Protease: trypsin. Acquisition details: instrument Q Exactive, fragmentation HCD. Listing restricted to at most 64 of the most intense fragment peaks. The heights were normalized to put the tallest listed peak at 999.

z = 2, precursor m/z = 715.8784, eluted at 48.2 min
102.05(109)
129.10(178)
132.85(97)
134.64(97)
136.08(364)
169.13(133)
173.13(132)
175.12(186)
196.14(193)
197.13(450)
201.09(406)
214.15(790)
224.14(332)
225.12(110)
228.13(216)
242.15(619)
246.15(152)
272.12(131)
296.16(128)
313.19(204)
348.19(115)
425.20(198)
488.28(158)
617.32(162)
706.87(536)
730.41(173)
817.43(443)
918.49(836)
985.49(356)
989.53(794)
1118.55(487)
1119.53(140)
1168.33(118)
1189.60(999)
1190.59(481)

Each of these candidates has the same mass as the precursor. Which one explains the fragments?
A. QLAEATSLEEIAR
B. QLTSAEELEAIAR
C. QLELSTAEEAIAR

Candidate A: QLAEATSLEEIAR. The b and y ion matches total 12 for A, 4 for B and 4 for C.

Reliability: confident
Explained peaks: 102.05 is immonium E; 175.12 is y1; 201.09 is internal AE; 214.15 is a2; 224.14 is b2-H2O; 225.12 is b2-NH3; 242.15 is b2; 246.15 is y2; 272.12 is internal AEA; 296.16 is b3-NH3; 313.19 is b3; 425.20 is b4-NH3; 488.28 is y4; 617.32 is y5; 706.87 is precursor-H2O^2; 730.41 is y6; 817.43 is y7; 918.49 is y8; 989.53 is y9; 1118.55 is y10; 1189.60 is y11